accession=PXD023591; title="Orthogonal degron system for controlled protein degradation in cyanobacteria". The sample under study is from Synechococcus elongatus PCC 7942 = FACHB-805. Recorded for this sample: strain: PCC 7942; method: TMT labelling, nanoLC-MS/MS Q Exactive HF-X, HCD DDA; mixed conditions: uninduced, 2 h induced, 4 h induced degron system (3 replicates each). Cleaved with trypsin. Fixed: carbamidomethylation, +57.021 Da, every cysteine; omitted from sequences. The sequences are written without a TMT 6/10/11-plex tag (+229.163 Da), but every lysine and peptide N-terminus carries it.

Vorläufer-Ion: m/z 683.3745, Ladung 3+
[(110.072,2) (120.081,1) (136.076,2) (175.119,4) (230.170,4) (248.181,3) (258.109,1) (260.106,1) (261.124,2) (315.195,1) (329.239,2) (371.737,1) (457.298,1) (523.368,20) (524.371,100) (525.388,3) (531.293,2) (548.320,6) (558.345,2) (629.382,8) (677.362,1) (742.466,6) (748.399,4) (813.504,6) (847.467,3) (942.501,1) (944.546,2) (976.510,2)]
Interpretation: VQTAIAMQEVAEPYIR (almost certain)
Modified residues: only the fixed ones; Chemical formula: C88[13C]4H151N22[15N]O27S; Precursor mass error: +2.0 ppm; Cleavages seen: 13 of 15; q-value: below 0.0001; Organism: Synechococcus elongatus; Observed mass: 2047.102 Da; Order not shown by the fragments: P13-I15
Explained peaks: 136.076 imm Y, 175.119 y1, 230.170 intact tag, 329.239 b1, 457.298 b2, 531.293 y4-NH3, 548.320 y4, 558.345 b3, 629.382 b4, 677.362 y5, 742.466 b5, 748.399 y6, 813.504 b6, 847.467 y7, 944.546 b7, 976.510 y8